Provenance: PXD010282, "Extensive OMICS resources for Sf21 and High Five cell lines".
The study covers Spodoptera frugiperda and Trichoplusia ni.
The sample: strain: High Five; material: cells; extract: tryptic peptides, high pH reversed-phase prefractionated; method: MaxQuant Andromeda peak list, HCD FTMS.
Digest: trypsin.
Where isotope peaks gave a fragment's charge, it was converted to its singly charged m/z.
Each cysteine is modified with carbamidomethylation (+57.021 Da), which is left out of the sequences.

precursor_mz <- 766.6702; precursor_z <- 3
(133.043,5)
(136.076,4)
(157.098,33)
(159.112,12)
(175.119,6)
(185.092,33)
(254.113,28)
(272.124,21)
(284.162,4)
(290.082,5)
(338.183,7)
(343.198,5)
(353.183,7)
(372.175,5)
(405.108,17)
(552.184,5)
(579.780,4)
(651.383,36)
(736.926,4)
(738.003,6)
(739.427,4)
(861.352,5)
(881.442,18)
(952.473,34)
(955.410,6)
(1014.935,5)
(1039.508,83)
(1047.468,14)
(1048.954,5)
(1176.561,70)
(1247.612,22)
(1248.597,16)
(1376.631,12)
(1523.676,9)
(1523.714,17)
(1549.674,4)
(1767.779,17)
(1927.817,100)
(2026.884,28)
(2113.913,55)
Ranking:
1) SPSVCEDFEAHSADDSIIYR (confidence 99%)
Molecular formula: C97H144N26O37S
Calculated mass: 2296.9906 Da
Error: -0.8 ppm
Bonds covered: 13 of 19
Peak annotations: 133.043 C(cam) immonium, 136.076 Y immonium, 157.098 a2, 175.119 y1, 185.092 b2, 254.113 b3-H2O, 272.124 b3, 284.162 int(PSV), 290.082 int(CE), 338.183 y2, 353.183 b4-H2O, 405.108 int(CED), 579.780 y10-H2O^2, 651.383 y5, 881.442 y7, 952.473 y8, 955.410 y16-H2O^2, 1039.508 y9, 1048.954 y18-NH3^2, 1176.561 y10, 1247.612 y11, 1523.714 y13, 1767.779 y15, 1927.817 y16, 2026.884 y17, 2113.913 y18